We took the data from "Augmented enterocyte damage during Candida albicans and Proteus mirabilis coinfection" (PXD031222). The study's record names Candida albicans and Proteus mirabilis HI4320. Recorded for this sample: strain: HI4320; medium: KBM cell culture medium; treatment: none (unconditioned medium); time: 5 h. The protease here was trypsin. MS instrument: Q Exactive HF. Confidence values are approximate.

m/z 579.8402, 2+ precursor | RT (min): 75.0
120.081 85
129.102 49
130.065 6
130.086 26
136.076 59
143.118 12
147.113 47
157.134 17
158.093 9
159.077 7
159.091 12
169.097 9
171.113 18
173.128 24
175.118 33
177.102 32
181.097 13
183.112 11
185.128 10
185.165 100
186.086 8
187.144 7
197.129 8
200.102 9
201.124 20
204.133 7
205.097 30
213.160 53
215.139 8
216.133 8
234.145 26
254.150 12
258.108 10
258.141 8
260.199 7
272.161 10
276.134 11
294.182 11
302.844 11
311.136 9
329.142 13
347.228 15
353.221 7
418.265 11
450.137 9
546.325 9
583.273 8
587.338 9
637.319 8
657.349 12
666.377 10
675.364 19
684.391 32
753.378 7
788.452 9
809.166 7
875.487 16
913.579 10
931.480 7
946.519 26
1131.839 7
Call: VLASLEQALSK [99%]
Modified residues: none; Mass error: +0.2 ppm; Explained intensity: 40%; Cleavages seen: 9 of 10; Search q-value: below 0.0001; Species: Proteus mirabilis; Stretches of unproven order: V1-L2
Annotation: 129.102 is y1-H2O, 130.086 is y1-NH3, 147.113 is y1, 185.165 is a2, 213.160 is b2, 216.133 is y2-H2O, 234.145 is y2, 254.150 is internal-LAS-H2O, 272.161 is internal-LAS, 347.228 is y3, 353.221 is b4-H2O, 418.265 is y4, 546.325 is y5, 675.364 is y6, 788.452 is y7, 875.487 is y8, 946.519 is y9